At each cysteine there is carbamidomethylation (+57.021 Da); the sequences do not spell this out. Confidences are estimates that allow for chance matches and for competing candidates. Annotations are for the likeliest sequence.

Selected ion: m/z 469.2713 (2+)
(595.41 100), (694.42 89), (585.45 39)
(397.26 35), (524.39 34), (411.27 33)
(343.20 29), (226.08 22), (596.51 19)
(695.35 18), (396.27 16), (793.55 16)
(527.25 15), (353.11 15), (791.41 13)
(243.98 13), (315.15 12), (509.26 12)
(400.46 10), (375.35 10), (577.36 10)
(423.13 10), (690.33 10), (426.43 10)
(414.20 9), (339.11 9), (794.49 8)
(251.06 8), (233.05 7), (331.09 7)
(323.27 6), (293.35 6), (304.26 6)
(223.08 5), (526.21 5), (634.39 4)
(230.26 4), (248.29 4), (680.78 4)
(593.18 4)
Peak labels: 595.41: y5; 694.42: y6; 397.26: y7²⁺; 524.39: y4; 411.27: y3; 343.20: b4; 226.08: b3-H2O; 596.51: y5 13C; 695.35: y6 13C; 396.27: b5-H2O; 793.55: y7; 527.25: b6; 791.41: b8; 243.98: b3; 509.26: b6-H2O; 577.36: y5-H2O; 690.33: b7; 414.20: b5; 794.49: y7 13C; 230.26: y2-H2O; 248.29: y2
Candidate peptides:
#1 GSVVALYTK	99%
Elemental formula: C43H72N10O13; Explained intensity: 74%; Backbone bonds with an ion: 7 of 8; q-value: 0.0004; Protein's organism: Bacillus subtilis

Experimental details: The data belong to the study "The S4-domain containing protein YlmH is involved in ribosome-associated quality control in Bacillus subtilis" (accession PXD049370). Sample: Bacillus subtilis subsp. subtilis str. 168. Conditions of this sample: strain: 168; material: cells; medium: LB; extract: anti-FLAG affinity pull-down, in-gel tryptic digest. Peptides were generated by digestion with trypsin. What were the spectra measured on? Q Exactive Plus. Expect fragment mass errors of up to 0.5 m/z.